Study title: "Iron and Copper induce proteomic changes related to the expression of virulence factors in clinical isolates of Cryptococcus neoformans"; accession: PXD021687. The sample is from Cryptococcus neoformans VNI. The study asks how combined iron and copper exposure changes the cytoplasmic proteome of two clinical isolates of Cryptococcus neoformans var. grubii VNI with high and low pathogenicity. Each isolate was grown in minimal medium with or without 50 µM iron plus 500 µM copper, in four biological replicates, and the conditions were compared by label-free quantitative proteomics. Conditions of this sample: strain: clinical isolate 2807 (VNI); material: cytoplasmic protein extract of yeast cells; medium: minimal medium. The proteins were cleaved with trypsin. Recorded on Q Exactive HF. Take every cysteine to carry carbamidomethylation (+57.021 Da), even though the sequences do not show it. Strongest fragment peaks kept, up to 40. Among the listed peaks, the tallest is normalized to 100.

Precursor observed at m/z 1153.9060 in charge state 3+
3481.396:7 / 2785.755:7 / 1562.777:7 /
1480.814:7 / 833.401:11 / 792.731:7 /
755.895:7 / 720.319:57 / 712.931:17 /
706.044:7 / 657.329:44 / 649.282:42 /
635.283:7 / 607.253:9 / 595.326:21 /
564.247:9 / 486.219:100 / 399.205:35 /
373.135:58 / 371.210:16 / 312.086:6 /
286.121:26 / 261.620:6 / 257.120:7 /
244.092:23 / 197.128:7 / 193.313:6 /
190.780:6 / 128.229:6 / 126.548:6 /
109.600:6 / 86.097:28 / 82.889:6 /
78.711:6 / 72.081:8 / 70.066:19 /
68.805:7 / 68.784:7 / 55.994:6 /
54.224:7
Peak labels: 564.247: y4 | 635.283: y5 +A | 657.329: y12^2+ | 373.135: b3 +(+42.01)-SDQ | 486.219: b4 +L | 649.282: b5 +Y | 720.319: b6 +A | 833.401: b7 +I | 197.128: internal-PV | 244.092: internal-DQ | 286.121: internal-PMG | 399.205: internal-IPMG | 595.326: internal-PMGLPV | 70.066: imm(P) | 72.081: imm(V) | 86.097: imm(L/I)
Ranking:
1) (+42.01)-SDQLYAIADFCLIPMGLPVPSVGPQIAECQK | probable
Modifications: acetylation on the N-terminus
Error: +1.1 ppm
Explained intensity: 73%
Bond coverage: 8 of 30
From protein: Thiamine-binding protein domain-containing protein (CNAG_06669, J9VTN7)
Species: Cryptococcus neoformans
Precursor neutral mass: 3458.696 Da
Order not fixed by the main ion series: S1-Q3, A8-V19, P20-I26, E28-K31